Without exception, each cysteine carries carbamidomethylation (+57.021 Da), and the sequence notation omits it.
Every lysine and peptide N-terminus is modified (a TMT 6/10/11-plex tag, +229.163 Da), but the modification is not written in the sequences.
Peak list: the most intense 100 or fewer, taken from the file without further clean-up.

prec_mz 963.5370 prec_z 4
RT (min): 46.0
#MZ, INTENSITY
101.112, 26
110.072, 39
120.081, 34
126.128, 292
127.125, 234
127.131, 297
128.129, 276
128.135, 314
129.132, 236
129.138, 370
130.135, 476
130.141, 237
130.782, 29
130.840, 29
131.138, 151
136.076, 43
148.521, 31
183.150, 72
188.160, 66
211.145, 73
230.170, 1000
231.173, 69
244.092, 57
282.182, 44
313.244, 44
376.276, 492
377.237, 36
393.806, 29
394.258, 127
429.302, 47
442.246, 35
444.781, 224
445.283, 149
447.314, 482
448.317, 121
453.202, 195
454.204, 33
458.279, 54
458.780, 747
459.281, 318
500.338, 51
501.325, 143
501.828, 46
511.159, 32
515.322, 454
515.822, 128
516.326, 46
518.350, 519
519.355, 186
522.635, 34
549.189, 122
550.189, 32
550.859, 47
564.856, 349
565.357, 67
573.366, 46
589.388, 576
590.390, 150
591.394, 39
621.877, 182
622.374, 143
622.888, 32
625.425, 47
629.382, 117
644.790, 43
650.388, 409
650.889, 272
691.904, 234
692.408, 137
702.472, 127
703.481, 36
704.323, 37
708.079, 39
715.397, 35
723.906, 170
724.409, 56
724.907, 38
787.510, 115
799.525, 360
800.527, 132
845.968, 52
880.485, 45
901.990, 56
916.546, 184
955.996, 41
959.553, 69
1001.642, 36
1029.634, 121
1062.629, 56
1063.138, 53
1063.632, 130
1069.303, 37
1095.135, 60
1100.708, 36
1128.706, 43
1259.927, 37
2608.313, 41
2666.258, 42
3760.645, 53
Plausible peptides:
* KAEEIVNGM(ox)IEAAKPVYTQDCPLAAAK with an M+1 precursor (confidence 85%)
* KAEEIVNGM(ox)IEAAKPVYTQ(deam)DCPLAAAK (confidence 15%)
The 1 Da shift has two readings: isotope or deamidation.
Chemical formula: C159[13C]16H289N37[15N]4O50S2 | Intensity explained: 83% | Backbone bonds with an ion: 15 of 26 | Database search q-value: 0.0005 | Protein match: Alanine--tRNA ligase, cytoplasmic (Aars1, Q8BGQ7) | Protein positions: 651-677 | Precursor neutral mass: 3850.119 Da (M+1 peak)
Ions assigned under the best match: tag reporter at 126.128; tag reporter at 127.125; tag reporter at 127.131; tag reporter at 128.129; tag reporter at 128.135; tag reporter at 129.132; tag reporter at 129.138; tag reporter at 130.135; tag reporter at 130.141; tag reporter at 131.138; imm. Y at 136.076; internal PL-CO at 183.150; internal PL at 211.145; tag ion at 230.170; tag ion isotope at 231.173; internal QD at 244.092; internal PLA at 282.182; y1 at 376.276; b3 2+ at 394.258; y2-H2O at 429.302; y2 at 447.314; y2 isotope at 448.317; b4 2+ at 458.780; b4 2+ isotope at 459.281; y3-H2O at 500.338; y3-NH3 at 501.325; b5 2+ at 515.322; b5 2+ isotope at 515.822; b5 2+ 2nd isotope at 516.326; y3 at 518.350; y3 isotope at 519.355; b6 2+ at 564.856; b6 2+ isotope at 565.357; y4 at 589.388; y4 isotope at 590.390; y4 2nd isotope at 591.394; b7 2+ at 621.877; b7 2+ isotope at 622.374; internal AKPV at 625.425; internal EAAK at 629.382; b8 2+ at 650.388; b8 2+ isotope at 650.889; y5 at 702.472; y5 isotope at 703.481; internal PVYTQD at 704.323; b9-NH3 2+ at 715.397; b9 2+ at 723.906; b9 2+ isotope at 724.409; b9 2+ 2nd isotope at 724.907; b3 at 787.510; y6 at 799.525; y6 isotope at 800.527; b12 2+ at 880.485; b4 at 916.546; y7 at 959.553; a5 at 1001.642; b5 at 1029.634; a6 at 1100.708; b6 at 1128.706

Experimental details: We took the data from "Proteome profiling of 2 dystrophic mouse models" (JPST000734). The sample analysed here came from Mus musculus. Experimental condition: strain: C57BL/6 background; material: tibialis anterior muscle; health: mixed: healthy and Duchenne muscular dystrophy models; time: 80 weeks of age; multiplexed genotypes: wild type, mdx, mdx52 (3 mice each); fraction: IEF fraction 72. Digestion was done with trypsin. Run on Q Exactive, fragmented with HCD.